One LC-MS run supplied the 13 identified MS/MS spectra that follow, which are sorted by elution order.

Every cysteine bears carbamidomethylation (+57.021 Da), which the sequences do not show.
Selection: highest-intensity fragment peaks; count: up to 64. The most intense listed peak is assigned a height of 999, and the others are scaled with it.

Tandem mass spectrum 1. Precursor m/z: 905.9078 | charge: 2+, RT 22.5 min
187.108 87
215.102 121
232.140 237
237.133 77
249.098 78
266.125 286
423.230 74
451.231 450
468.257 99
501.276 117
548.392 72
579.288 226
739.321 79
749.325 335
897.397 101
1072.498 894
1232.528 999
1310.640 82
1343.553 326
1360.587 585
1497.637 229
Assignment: DVVHQCPNCNQQVGR (prob. 90%)
Assigned peaks:
y10	1232.528
y9	1072.498
y11	1360.587
b4	451.231
y12++	749.325
y11-NH3	1343.553
int. HQ	266.125
y2	232.140
y12	1497.637
b5	579.288
b2	215.102
precursor-NH3++	897.397
a2	187.108
b6	739.321
int. VH	237.133

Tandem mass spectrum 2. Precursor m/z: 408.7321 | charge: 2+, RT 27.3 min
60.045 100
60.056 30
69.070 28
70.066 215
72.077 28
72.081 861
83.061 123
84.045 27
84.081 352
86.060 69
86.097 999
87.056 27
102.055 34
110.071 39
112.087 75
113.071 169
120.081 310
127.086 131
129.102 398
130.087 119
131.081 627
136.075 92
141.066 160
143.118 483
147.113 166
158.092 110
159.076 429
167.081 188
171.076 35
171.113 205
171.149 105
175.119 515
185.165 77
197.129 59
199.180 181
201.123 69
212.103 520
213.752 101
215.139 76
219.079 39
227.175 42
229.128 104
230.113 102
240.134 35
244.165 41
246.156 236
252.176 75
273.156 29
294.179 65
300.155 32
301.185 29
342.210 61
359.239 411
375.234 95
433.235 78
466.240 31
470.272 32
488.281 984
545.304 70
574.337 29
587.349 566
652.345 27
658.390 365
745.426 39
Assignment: ASAVELAR (prob. 99%)
Assigned peaks:
immonium L/I	86.097
y4	488.281
immonium V	72.081
a2	131.081
y5	587.349
b3-H2O	212.103
y1	175.119
int. AV-CO	143.118
b2	159.076
y3	359.239
y6	658.390
y2	246.156
int. AV	171.113
b2-H2O	141.066
y1-NH3	158.092
y2-NH3	229.128
b3	230.113
immonium S	60.045
immonium R-NH3	112.087
y5++	294.179
y3-NH3	342.210
y7	745.426
immonium E	102.055
int. AVE	300.155
y4-H2O	470.272
immonium E-H2O	84.045

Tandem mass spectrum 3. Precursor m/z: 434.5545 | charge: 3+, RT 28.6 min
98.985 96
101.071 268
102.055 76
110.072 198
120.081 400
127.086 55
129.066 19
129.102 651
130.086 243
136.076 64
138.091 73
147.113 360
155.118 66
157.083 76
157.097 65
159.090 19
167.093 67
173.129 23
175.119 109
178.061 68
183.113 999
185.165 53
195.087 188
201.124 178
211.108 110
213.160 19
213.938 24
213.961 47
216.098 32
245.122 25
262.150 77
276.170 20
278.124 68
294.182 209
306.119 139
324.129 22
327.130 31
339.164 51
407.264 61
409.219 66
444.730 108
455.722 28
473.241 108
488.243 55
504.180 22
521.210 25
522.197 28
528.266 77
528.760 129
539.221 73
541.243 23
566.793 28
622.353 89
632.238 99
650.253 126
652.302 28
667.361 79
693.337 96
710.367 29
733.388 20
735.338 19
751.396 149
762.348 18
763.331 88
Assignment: EVQGHESQLFK (prob. 99%)
Assigned peaks:
y1-H2O	129.102
immonium F	120.081
y1	147.113
immonium Q	101.071
y1-NH3	130.086
y2	294.182
immonium H	110.072
a2	201.124
y6	751.396
int. GHE-H2O	306.119
y9-NH3++	528.760
b2-H2O	211.108
y7++	444.730
y8++	473.241
y5	622.353
y9-H2O++	528.266
a1	102.055
y3	407.264
b3-H2O	339.164
int. GHE	324.129
y2-H2O	276.170
y6-H2O	733.388

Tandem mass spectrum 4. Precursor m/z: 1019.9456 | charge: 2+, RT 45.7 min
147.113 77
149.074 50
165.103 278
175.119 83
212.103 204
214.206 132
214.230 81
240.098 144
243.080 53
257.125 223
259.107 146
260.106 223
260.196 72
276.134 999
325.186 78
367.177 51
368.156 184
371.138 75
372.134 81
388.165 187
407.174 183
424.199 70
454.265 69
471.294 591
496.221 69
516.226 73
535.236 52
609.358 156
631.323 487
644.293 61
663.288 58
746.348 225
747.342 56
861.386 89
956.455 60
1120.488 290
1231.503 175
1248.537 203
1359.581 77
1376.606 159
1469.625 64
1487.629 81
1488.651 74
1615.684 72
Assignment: FQMQQQQVCDDCPNIK (prob. 99%)
Assigned peaks:
b2	276.134
y4	471.294
y5	631.323
y9	1120.488
y6	746.348
int. QM	260.106
int. QQ	257.125
int. PN	212.103
y10	1248.537
int. QMQ	388.165
b3	407.174
y10-NH3	1231.503
y11	1376.606
b2-NH3	259.107
y7	861.386
y12-NH3	1487.629
int. CPN	372.134
int. PNI	325.186
y1	147.113
y11-NH3	1359.581
int. QMQQ	516.226
y2	260.196
y13-NH3	1615.684
y4-NH3	454.265
b5	663.288
b4	535.236

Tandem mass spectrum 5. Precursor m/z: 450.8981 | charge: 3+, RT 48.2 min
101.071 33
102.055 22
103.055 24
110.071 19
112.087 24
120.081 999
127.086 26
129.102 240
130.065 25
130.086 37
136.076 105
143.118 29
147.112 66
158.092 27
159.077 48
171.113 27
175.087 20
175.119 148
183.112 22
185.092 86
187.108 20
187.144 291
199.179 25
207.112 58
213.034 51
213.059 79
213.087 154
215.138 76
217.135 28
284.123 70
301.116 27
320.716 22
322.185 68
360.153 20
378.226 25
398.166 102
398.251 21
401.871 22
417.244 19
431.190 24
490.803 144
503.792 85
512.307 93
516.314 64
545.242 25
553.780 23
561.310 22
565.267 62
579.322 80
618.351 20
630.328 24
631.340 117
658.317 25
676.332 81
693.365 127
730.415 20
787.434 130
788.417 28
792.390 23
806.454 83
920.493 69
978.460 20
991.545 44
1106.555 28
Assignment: FPDANLNEFRK (prob. 99%)
Assigned peaks:
immonium F	120.081
y1-H2O	129.102
y5	693.365
int. PDAN	398.166
y6	806.454
y5-NH3	676.332
y4	579.322
int. PDA	284.123
y7	920.493
y1	147.112
y1-NH3	130.086
y9	1106.555
a2	217.135
int. DAN	301.116
b6	658.317
b5	545.242
b4	431.190
immonium R-NH3	112.087
y9++	553.780
y10+++	401.871
immonium E	102.055
y4-H2O	561.310
b3	360.153

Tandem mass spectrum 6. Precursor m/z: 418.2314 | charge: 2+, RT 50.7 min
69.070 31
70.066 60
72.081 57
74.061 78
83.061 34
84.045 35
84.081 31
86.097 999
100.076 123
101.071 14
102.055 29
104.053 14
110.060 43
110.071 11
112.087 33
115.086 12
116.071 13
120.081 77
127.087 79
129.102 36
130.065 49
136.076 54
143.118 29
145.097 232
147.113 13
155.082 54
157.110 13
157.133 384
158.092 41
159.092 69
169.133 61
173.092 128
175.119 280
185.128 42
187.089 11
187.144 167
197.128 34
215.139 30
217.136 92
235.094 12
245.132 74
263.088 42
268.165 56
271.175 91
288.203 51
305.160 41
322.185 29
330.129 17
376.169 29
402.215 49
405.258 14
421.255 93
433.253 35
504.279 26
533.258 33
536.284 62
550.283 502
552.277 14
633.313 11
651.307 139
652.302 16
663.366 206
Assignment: ATIMMLR (prob. 95%)
Assigned peaks:
immonium L/I	86.097
y4	550.283
y1	175.119
a2	145.097
y5	663.366
int. TI-CO	187.144
b2	173.092
int. IM-CO	217.136
y2-NH3	271.175
immonium T	74.061
int. IM	245.132
b3-H2O	268.165
b2-H2O	155.082
y2	288.203
y3-NH3	402.215
int. MM	263.088
y1-NH3	158.092
int. TI-H2O	197.128
y4-NH3	533.258
immonium R-NH3	112.087
int. TI	215.139
immonium M	104.053
y1-H2O	157.110
int. MM-CO	235.094

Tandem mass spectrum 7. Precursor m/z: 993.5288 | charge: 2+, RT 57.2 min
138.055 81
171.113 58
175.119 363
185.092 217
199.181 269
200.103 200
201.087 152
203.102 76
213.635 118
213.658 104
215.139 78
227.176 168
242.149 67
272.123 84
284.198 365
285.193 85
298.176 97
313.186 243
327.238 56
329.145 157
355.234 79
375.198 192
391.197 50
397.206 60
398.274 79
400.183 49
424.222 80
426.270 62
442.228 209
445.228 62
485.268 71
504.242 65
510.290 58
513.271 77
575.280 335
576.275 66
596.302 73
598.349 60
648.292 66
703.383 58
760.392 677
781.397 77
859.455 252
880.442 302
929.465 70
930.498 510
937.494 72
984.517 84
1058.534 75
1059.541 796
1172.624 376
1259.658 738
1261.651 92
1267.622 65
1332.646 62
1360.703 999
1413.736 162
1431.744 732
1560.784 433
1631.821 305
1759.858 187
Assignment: LIGAAEATSIEAVGKAEAER (prob. 99%)
Assigned peaks:
y13	1360.703
y10	1059.541
y12	1259.658
y14	1431.744
y7	760.392
y9	930.498
y15	1560.784
y11	1172.624
b3	284.198
y1	175.119
y5	575.280
y16	1631.821
y18++	880.442
a2	199.181
y8	859.455
int. IGAA	313.186
int. GAA	200.103
y3	375.198
b2	227.176
y14-H2O	1413.736
int. GAAE	329.145
int. AE	201.087
int. VGK	285.193
int. AAE	272.123
precursor-H2O++	984.517
b4	355.234
a5	398.274
int. IGA	242.149
y4	504.242
b5	426.270
int. IG	171.113
a4	327.238

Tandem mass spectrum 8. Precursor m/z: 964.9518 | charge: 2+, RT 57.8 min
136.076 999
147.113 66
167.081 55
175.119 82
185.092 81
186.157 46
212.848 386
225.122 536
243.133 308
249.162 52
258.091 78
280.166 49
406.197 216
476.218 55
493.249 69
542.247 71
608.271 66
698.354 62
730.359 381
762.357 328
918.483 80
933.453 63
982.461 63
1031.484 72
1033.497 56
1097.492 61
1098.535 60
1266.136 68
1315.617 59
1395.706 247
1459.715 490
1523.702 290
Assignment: [Acetyl]-SLYPSLEDM[Oxidation]KVDQM[Oxidation]AK (prob. 90%)
Assigned peaks:
immonium Y	136.076
b2-H2O	225.122
y13-CH4SO	1459.715
y13-CH4SO++	730.359
y13++	762.357
b2	243.133
y13	1523.702
b3	406.197
int. PS	185.092
int. PSLED	542.247
y4	493.249
y5	608.271
y1	147.113
y8	982.461
y9	1097.492
y9-CH4SO	1033.497
int. PS-H2O	167.081
y4-NH3	476.218

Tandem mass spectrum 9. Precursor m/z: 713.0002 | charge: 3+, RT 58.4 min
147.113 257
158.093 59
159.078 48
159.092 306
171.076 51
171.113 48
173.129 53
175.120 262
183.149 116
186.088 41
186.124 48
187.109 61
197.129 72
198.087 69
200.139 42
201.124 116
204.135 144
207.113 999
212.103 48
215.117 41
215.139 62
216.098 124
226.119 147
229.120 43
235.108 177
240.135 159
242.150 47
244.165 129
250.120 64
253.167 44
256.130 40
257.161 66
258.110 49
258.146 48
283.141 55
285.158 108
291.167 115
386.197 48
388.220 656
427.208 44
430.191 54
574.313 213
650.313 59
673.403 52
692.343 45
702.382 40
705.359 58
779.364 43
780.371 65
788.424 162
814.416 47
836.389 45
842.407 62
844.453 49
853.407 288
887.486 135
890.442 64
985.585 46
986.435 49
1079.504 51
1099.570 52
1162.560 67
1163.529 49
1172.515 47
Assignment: SFNTQPYHSCVELWPSGK (prob. 90%)
Assigned peaks:
a2	207.113
y4	388.220
immonium W	159.092
y1	147.113
b2	235.108
int. QP	226.119
y2	204.135
int. NT	216.098
int. VE-CO	201.124
y3	291.167
int. NT-H2O	198.087
y10	1162.560
y13++	780.371
y2-NH3	187.109
y11++	650.313
y2-H2O	186.124
int. VE	229.120

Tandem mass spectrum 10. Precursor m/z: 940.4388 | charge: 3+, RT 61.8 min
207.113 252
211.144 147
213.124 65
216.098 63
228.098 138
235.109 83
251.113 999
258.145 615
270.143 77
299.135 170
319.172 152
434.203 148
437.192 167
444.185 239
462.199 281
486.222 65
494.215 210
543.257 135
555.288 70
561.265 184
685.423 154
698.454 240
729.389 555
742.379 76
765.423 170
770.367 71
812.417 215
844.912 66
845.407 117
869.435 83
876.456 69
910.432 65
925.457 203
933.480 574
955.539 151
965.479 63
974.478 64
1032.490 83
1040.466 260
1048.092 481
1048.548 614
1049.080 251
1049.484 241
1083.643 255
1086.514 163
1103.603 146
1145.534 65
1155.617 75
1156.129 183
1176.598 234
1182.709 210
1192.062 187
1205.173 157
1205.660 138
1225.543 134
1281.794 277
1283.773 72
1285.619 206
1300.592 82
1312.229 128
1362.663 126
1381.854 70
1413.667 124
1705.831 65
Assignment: [Acetyl]-AHWGYTDKNGPSTWKDGFPIAEGSR (prob. 90%)
Assigned peaks:
b2	251.113
y9	933.480
y7	729.389
y11	1176.598
b4	494.215
y22++	1192.062
b3	437.192
y3	319.172
y8	876.456
y4-NH3++	216.098
y18-NH3++	965.479

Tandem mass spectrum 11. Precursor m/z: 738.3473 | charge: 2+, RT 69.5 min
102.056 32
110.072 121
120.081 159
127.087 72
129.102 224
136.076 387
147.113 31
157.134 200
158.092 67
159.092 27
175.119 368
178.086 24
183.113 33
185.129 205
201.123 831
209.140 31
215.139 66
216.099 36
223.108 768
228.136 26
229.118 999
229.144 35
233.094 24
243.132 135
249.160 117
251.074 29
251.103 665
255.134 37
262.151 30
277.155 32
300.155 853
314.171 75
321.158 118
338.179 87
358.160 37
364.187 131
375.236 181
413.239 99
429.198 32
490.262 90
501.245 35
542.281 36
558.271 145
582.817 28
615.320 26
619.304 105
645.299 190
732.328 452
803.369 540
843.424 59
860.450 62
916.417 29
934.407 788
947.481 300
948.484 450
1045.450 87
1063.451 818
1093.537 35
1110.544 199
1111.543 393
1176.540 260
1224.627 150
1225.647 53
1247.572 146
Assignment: DLALEMASSGYYR (prob. 99%)
Assigned peaks:
b2	229.118
b3	300.155
a2	201.123
y9	1063.451
y8	934.407
y7	803.369
y6	732.328
immonium Y	136.076
y1	175.119
y10	1176.540
int. LA	185.129
int. LA-CO	157.134
y5	645.299
y11	1247.572
y4	558.271
int. LE	243.132
y2-NH3	321.158
b4	413.239
y2	338.179
y9-H2O	1045.450
int. ALE	314.171
y1-NH3	158.092
int. LE-CO	215.139
b5	542.281
y3	501.245
immonium E	102.056

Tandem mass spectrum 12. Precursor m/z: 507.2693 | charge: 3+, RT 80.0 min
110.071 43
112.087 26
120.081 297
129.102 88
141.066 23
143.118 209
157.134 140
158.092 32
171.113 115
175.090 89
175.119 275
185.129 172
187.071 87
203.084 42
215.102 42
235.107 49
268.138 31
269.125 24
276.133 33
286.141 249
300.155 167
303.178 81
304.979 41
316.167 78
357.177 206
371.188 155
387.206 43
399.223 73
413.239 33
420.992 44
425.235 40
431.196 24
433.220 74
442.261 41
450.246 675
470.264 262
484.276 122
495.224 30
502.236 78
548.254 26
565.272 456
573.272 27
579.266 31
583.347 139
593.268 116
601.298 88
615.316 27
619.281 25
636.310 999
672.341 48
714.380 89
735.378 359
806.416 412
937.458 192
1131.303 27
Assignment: IAVDAIMAVADFQR (prob. 99%)
Assigned peaks:
y5	636.310
y3	450.246
y4	565.272
y7	806.416
y6	735.378
immonium F	120.081
y1	175.119
b5	470.264
int. AVD	286.141
int. AV-CO	143.118
int. AVDA	357.177
y8	937.458
b2	185.129
int. DAI	300.155
a2	157.134
b6	583.347
int. AV	171.113
int. MA-CO	175.090
b7	714.380
int. DA	187.071
y2	303.178
int. AIM	316.167
y3-NH3	433.220
b4	399.223
int. AIMA	387.206
int. VD	215.102
int. MA	203.084
int. FQ	276.133
y1-NH3	158.092
immonium R-NH3	112.087
y5-NH3	619.281
int. DAIM	431.196

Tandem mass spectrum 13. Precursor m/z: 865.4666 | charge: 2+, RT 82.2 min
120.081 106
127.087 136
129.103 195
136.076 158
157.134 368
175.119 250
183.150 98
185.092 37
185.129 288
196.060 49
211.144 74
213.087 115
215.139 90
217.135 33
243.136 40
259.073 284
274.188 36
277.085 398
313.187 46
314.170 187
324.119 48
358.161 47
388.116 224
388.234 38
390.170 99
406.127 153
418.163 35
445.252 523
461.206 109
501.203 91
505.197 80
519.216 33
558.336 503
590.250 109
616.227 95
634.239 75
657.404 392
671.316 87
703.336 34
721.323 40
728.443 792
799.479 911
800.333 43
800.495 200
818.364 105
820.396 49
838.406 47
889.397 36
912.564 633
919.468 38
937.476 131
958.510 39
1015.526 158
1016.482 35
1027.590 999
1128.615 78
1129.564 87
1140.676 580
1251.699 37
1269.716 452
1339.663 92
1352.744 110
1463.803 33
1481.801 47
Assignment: AIEM[Oxidation]ELDLAAVLGNVR (prob. 90%)
Assigned peaks:
y10	1027.590
y8	799.479
y7	728.443
y9	912.564
y11	1140.676
y4	445.252
y5	558.336
y12	1269.716
int. EM[Oxidation]	277.085
y6	657.404
a2	157.134
b2	185.129
int. EM[Oxidation]-H2O	259.073
y1	175.119
int. EM[Oxidation]E-H2O	388.116
b3	314.170
int. EM[Oxidation]E	406.127
b4	461.206
b5	590.250
b7	818.364
int. IEM[Oxidation]	390.170
int. IE-CO	215.139
int. M[Oxidation]ELD	505.197
y14-CH4SO	1481.801
int. ELD	358.161
int. IE	243.136
y3	388.234
y12-H2O	1251.699
y2	274.188
b6	703.336
int. IEM[Oxidation]E	519.216

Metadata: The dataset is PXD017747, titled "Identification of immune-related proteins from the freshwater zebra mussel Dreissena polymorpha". The sample under study is from Dreissena polymorpha. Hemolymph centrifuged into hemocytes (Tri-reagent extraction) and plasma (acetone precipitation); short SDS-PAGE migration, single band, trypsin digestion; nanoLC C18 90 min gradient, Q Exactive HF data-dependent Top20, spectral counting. The sample was digested using trypsin. The instrument was Q Exactive HF.